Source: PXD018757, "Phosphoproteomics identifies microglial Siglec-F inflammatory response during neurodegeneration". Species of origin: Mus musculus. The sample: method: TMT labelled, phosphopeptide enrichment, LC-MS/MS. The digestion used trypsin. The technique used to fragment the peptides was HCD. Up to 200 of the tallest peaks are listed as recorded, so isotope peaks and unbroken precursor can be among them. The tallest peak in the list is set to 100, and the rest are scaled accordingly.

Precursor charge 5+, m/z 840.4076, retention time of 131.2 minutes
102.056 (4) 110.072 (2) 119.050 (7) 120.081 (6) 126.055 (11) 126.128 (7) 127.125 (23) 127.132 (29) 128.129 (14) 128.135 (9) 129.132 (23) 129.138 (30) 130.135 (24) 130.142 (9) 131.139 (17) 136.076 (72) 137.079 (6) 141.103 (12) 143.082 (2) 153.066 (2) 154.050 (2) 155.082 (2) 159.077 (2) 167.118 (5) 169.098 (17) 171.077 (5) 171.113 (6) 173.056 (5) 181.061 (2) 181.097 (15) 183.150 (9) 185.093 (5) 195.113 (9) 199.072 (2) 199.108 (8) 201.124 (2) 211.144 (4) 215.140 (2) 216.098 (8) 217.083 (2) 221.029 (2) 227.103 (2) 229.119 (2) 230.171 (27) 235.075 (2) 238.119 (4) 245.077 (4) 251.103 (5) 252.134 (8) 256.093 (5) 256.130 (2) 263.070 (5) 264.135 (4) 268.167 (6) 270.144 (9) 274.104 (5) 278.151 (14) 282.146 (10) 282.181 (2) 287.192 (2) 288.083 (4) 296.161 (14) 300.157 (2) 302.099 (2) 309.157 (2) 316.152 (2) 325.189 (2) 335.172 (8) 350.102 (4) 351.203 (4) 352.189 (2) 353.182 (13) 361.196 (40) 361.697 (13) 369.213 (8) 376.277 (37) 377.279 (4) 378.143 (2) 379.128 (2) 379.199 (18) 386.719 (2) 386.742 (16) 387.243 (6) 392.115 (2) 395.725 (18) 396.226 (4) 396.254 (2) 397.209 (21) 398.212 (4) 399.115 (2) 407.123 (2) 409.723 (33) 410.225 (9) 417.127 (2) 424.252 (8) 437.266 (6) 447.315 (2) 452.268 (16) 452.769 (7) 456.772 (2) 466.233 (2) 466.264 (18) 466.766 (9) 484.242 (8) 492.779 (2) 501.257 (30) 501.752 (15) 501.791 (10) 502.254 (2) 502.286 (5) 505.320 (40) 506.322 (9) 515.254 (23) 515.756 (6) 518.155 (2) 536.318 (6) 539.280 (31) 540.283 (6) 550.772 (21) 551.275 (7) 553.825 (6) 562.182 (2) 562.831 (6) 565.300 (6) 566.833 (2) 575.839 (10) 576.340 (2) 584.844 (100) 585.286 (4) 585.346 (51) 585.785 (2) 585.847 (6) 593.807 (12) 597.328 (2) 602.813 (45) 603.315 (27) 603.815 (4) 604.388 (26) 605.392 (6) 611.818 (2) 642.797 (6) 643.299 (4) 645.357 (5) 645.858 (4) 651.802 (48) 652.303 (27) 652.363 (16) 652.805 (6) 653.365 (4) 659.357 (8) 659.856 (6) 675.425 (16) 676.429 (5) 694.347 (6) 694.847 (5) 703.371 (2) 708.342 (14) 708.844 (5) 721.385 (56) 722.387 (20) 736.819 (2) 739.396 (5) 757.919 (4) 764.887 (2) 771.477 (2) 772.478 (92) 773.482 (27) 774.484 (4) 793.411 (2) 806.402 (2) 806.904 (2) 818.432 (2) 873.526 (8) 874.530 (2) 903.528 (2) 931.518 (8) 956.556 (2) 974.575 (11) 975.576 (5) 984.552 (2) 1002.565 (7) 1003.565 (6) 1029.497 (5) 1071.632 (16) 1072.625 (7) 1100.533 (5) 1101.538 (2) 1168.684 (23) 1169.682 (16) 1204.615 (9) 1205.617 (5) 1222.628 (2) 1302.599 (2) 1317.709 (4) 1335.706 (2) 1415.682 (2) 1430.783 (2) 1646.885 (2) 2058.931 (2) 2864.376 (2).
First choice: [+229.1629]-GHDLS[+79.9663]PLASDILTNTSGSM[+15.9949]DEGDDYLPPTTPAVEK[+229.1629]
Probability: 99%
PTMs: a TMT 6/10/11-plex tag on the N-terminus, phosphorylation on S5, oxidation on M19 and a TMT 6/10/11-plex tag on K35
Elemental formula: C171[13C]8H284N41[15N]2O68PS
Protein match: Microtubule-associated protein 2 (Map2, P20357)
Position in protein: 722-756
Measured neutral mass: 4197.002 Da
Marked peaks: 102.06 (immonium E), 110.07 (immonium H), 126.13 (reporter), 127.13 (reporter), 127.13 (reporter), 128.13 (reporter), 128.14 (reporter), 129.13 (reporter), 129.14 (reporter), 130.14 (reporter), 130.14 (reporter), 131.14 (reporter), 136.08 (immonium Y), 137.08 (immonium Y isotope), 141.10 (internal PA-CO), 159.08 (internal AS), 167.12 (internal PP-CO), 169.10 (internal PA), 171.11 (internal AV), 173.06 (internal GD), 181.10 (internal PT-H2O), 183.15 (internal PL-CO), 195.11 (internal PP), 199.11 (internal PT), 201.12 (internal DL-CO), 211.14 (internal PL), 215.14 (internal LT), 216.10 (internal TN), 217.08 (internal DE-CO), 229.12 (internal DL), 230.17 (intact tag), 235.08 (internal SM[+15.9949]), 245.08 (internal DE), 256.09 (internal ASD-H2O), 263.07 (internal M[+15.9949]D), 268.17 (internal PAV), 270.14 (b3++), 274.10 (internal ASD), 278.15 (internal PPT-H2O), 282.15 (internal PTT-H2O), 282.18 (internal PLA), 287.19 (b1), 288.08 (internal GDD), 296.16 (internal PPT), 300.16 (internal PTT), 302.10 (internal DEG), 316.15 (internal SDI), 350.10 (internal SM[+15.9949]D), 361.20 (b5-H3PO4++), 361.70 (b5-H3PO4++ isotope), 369.21 (internal PLAS), 376.28 (y1), 377.28 (y1 isotope), 378.14 (internal LS[+79.9663]P), 379.13 (internal SGSM[+15.9949]), 386.74 (y5++), 387.24 (y5++ isotope), 392.12 (internal M[+15.9949]DE), 396.25 (a2), 397.21 (internal PPTT), 398.21 (internal PPTT isotope), 407.12 (internal GSM[+15.9949]D), 409.72 (b6-H3PO4++), 410.23 (b6-H3PO4++ isotope), 417.13 (internal DEGD), 424.25 (b2), 437.27 (y6++), 466.26 (b7-H3PO4++), 466.77 (b7-H3PO4++ isotope), 484.24 (internal PLASD), 505.32 (y2), 506.32 (y2 isotope), 515.25 (b7++), 515.76 (b7++ isotope), 536.32 (y8++), 539.28 (b3), 540.28 (b3 isotope), 550.77 (b8++), 551.28 (b8++ isotope), 565.30 (internal PPTTPA), 575.84 (y9-H2O++), 576.34 (y9-H2O++ isotope), 584.84 (y9++), 585.29 (b9-H2O++), 585.35 (y9++ isotope), 585.79 (b9-H2O++ isotope), 585.85 (y9++ 2nd isotope), 597.33 (internal PLASDI), 602.81 (b10-H3PO4++), 603.32 (b10-H3PO4++ isotope), 603.82 (b10-H3PO4++ 2nd isotope), 604.39 (y3), 605.39 (y3 isotope), 642.80 (b10-H2O++), 643.30 (b10-H2O++ isotope), 651.80 (b10++), 652.30 (b10++ isotope), 652.36 (b4), 652.81 (b10++ 2nd isotope), 653.37 (b4 isotope), 659.36 (b11-H3PO4++), 659.86 (b11-H3PO4++ isotope), 675.43 (y4), 676.43 (y4 isotope), 708.34 (b11++), 708.84 (b11++ isotope), 721.39 (b5-H3PO4), 722.39 (b5-H3PO4 isotope), 764.89 (b12++), 772.48 (y5), 773.48 (y5 isotope), 774.48 (y5 2nd isotope), 806.40 (b13-H2O++), 806.90 (b13-H2O++ isotope), 818.43 (b6-H3PO4), 873.53 (y6), 874.53 (y6 isotope), 931.52 (b7-H3PO4), 956.56 (y7-H2O), 974.58 (y7), 975.58 (y7 isotope), 1002.57 (b8-H3PO4), 1003.57 (b8-H3PO4 isotope), 1029.50 (b7), 1071.63 (y8), 1100.53 (b8), 1101.54 (b8 isotope), 1168.68 (y9), 1169.68 (y9 isotope), 1204.62 (b10-H3PO4), 1205.62 (b10-H3PO4 isotope), 1302.60 (b10), 1317.71 (b11-H3PO4), 1415.68 (b11), 1430.78 (b12-H3PO4)